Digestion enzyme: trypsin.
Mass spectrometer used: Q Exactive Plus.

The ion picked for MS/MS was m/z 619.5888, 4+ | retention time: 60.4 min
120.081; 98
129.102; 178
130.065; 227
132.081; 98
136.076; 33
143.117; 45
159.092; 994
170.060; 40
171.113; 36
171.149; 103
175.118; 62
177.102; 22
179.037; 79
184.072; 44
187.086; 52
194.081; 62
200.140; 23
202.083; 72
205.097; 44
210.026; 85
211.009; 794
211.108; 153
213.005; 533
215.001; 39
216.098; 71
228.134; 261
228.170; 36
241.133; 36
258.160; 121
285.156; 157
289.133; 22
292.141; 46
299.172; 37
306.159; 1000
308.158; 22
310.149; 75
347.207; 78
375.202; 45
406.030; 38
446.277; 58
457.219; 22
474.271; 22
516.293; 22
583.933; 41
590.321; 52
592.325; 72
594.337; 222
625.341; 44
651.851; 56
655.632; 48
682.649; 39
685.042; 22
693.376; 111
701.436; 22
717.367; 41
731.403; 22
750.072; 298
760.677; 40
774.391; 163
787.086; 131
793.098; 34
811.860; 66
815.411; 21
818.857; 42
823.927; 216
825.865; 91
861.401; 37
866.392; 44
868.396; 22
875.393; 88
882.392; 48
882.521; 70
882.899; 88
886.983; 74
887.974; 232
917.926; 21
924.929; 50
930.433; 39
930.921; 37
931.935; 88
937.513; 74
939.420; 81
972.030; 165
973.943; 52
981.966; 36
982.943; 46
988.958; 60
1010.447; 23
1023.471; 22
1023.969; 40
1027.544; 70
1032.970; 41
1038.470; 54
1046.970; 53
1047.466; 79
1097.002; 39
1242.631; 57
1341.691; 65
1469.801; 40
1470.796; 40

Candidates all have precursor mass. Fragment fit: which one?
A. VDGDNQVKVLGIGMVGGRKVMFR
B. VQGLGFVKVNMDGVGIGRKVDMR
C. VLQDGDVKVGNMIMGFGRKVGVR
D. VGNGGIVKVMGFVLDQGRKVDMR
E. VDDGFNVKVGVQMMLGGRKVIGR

VQGLGFVKVNMDGVGIGRKVDMR, choice B.

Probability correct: 0.99
Fragment assignments:
mz,ion
306.159,y2+
750.072,y21+++
228.134,b2+
887.974,y16++
594.337,y11++
823.927,y15++
774.391,y14++
285.156,b3+
211.108,b2-NH3+
693.376,y19+++
120.081,Imm-F
937.513,y17++
592.325,y16+++
175.118,y1+
651.851,y12++
375.202,internal GLGF
625.341,y17+++
717.367,y13++
299.172,internal QGL
200.140,a2+
289.133,y2-NH3+
516.293,y9++
815.411,y15-NH3++